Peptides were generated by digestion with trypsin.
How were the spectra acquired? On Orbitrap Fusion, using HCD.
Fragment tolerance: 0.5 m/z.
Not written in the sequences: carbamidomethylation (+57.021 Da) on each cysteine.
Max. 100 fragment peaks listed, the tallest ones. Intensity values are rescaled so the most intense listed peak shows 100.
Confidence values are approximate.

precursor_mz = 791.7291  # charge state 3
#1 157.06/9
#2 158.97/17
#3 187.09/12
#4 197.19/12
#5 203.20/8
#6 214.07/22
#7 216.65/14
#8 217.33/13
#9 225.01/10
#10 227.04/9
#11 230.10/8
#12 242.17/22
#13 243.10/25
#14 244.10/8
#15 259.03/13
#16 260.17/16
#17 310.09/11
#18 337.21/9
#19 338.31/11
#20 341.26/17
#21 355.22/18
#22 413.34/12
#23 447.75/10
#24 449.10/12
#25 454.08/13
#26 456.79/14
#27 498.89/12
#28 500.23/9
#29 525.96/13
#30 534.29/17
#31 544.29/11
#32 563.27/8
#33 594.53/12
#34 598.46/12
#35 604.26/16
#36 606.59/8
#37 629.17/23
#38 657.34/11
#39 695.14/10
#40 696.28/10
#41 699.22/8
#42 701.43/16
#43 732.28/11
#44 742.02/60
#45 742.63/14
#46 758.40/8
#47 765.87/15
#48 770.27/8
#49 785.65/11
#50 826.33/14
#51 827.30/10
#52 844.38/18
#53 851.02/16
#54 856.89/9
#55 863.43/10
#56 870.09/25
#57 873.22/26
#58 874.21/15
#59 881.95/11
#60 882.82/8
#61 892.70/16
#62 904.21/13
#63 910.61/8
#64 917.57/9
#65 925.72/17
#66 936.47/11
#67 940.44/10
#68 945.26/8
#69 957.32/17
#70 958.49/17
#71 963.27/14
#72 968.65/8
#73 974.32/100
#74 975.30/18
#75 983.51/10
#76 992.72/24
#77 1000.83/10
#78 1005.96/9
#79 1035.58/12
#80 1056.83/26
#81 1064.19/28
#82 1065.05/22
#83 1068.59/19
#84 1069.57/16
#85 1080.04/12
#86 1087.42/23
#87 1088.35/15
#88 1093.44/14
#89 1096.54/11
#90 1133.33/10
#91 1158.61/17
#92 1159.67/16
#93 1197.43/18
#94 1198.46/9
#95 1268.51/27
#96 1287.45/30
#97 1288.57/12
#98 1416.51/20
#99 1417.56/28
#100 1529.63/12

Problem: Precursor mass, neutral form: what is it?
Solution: The value is 2372.165 Da, the product of (m/z − 1.00728) and 3.

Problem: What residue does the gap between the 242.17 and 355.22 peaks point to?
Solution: The observed gap, 113.05, agrees with the residue mass of leucine or isoleucine (L/I), 113.08.

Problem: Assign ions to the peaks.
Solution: 214.07 [a2], 225.01 [b2-NH3], 242.17 [b2], 259.03 [y2-NH3], 355.22 [b3], 500.23 [y4], 629.17 [y5], 742.02 [y6 or b13-H2O²⁺], 826.33 [b7-H2O], 844.38 [b7], 873.22 [y7], 874.21 [y7+i], 945.26 [y16²⁺], 957.32 [b8 or y8-NH3], 974.32 [y8], 975.30 [y8+i], 1087.42 [y9], 1088.35 [y9+i], 1158.61 [y10], 1287.45 [y11], 1288.57 [y11+i], 1416.51 [y12], 1529.63 [y13]

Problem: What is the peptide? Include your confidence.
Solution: QLIEQTMLEEAITMIESHEK - 0.99

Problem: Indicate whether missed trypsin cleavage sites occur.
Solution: No missed sites.

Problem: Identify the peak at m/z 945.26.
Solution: m/z 945.26, ion y16²⁺, the last 16 residues (QTMLEEAITMIESHEK), charge 2+.

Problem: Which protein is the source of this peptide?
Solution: Single-stranded-DNA-specific exonuclease RecJ (recJ, D6GSB4), residues 316 to 335.